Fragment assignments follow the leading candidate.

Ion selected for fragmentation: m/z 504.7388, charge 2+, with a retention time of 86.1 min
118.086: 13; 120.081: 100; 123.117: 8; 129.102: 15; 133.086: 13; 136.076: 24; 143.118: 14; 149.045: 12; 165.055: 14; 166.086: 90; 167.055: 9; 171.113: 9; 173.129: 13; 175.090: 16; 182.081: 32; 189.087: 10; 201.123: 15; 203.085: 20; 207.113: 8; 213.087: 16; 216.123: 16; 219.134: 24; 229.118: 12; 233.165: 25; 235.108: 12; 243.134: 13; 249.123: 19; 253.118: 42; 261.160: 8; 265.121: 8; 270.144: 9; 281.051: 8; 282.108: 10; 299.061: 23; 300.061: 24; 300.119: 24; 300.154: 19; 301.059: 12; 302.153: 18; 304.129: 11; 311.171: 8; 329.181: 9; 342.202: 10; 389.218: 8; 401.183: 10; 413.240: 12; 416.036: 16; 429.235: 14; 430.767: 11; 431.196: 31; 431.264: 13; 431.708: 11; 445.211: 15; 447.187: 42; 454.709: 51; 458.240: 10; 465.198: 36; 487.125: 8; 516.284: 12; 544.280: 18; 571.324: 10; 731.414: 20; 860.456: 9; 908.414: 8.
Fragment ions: 166.086 -> y(1) +F, 253.118 -> y(2) +S, 465.198 -> y(4) +PD, 203.085 -> b(2) +MA, 302.153 -> b(3) +V, 431.196 -> b(4) +E, 544.280 -> b(5) +L, 235.108 -> y(2)-H2O, 447.187 -> y(4)-H2O, 175.090 -> a(2), 516.284 -> a(5), 282.108 -> int(PDS-H2O), 300.119 -> int(PDS), 300.154 -> int(AVE), 342.202 -> int(VEL), 413.240 -> int(AVEL), 120.081 -> imm(F)
Ranked matches:
* MAVELPDSF (prob. 0.99)
PTMs: none | Calculated monoisotopic mass: 1007.4634 Da | Precursor mass error: -0.3 ppm | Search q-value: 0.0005 | Source protein: Beta-adrenergic receptor kinase 1 (GRK2, P25098) | Protein positions: 409-417 | Species: Homo sapiens

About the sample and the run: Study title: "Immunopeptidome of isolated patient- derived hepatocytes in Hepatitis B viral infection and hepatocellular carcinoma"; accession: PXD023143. Sample: Homo sapiens. The sample: extract: HLA-I bound peptides (immunoprecipitation). Protease treatment was omitted before the peptides were measured. The instrument was Orbitrap Fusion Lumos, and the fragmentation method was HCD.